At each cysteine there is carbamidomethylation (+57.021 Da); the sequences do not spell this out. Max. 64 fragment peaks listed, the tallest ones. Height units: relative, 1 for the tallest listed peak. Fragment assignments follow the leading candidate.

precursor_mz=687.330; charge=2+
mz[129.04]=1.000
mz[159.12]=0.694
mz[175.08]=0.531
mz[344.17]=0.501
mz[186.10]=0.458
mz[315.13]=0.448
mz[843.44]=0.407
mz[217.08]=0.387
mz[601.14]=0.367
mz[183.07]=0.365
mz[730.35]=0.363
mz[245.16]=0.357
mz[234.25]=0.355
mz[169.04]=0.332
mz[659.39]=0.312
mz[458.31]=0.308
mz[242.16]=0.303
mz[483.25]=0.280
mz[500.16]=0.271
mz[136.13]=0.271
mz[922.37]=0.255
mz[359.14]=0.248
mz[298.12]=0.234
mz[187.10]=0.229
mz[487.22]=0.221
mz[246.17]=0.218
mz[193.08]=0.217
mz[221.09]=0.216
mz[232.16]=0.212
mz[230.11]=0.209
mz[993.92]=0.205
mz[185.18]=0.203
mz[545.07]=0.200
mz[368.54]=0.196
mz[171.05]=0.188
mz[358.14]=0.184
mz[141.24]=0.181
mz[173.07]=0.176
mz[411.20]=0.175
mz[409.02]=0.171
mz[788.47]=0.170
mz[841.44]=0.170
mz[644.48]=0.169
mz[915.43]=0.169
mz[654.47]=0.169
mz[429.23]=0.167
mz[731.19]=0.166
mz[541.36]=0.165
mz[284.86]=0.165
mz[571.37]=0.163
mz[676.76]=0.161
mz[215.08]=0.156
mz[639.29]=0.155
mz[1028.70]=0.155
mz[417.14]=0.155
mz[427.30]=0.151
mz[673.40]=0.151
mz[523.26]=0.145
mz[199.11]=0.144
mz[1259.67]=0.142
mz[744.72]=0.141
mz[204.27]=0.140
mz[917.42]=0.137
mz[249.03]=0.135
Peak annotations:
- 159.12: imm(W)
- 175.08: y1
- 199.11: b2-18
- 217.08: b2
- 483.25: y4-17
- 500.16: y4
- 601.14: y5
- 730.35: y6
- 731.19: y6 M+1
- 843.44: y7
Best match: SEWQIETPPMR
Reliability: 0.99
Bond coverage: 6 of 10
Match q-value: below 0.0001
Taxon: Mycolicibacterium smegmatis
Observed mass: 1372.645 Da

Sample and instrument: This one is from Mycolicibacterium smegmatis. Experimental condition: material: whole cells; medium: Middlebrook 7H9; time: mid-exponential phase (OD600 0.8); genotype: nagA deletion mutant. The digest was prepared with trypsin. The peptides were measured on Orbitrap Fusion. Low-resolution MS/MS; allow 0.5 m/z on fragment masses.